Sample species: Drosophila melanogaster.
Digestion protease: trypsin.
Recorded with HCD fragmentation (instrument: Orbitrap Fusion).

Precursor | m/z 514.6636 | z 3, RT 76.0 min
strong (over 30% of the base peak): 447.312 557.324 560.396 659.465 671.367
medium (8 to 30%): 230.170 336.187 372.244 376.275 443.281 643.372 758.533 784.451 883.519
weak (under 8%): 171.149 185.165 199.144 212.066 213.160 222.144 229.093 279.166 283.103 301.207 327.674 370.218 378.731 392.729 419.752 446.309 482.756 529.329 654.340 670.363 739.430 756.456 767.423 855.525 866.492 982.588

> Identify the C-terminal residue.
K = lysine.

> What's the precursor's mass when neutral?
By the relation M = (m/z − 1.00728) × 3, M is 1540.969 Da.

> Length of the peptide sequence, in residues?
Its length is 11 residues.

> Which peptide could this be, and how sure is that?
[TMT6plex]-AAANNLVVLAK[TMT6plex]
Estimated confidence: very high, 99%

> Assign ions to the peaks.
m/z 171.149: int. VV-CO
m/z 185.165: int. LV-CO
m/z 199.144: int. VV
m/z 213.160: int. LV
m/z 229.093: int. NN
m/z 230.170: tag ion
m/z 301.207: b1
m/z 372.244: b2
m/z 376.275: y1
m/z 443.281: b3
m/z 447.312: y2
m/z 529.329: a4
m/z 557.324: b4
m/z 560.396: y3
m/z 643.372: a5
m/z 654.340: b5-NH3
m/z 659.465: y4
m/z 671.367: b5
m/z 756.456: a6
m/z 758.533: y5
m/z 767.423: b6-NH3
m/z 784.451: b6
m/z 855.525: a7
m/z 866.492: b7-NH3
m/z 883.519: b7
m/z 982.588: b8

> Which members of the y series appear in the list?
y1, y2, y3, y4 and y5.

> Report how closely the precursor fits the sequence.
The computed m/z is 514.6642; the error is therefore -1.1 ppm.

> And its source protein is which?
SD10334p (unc-45, Q960B1), residues 164 to 174.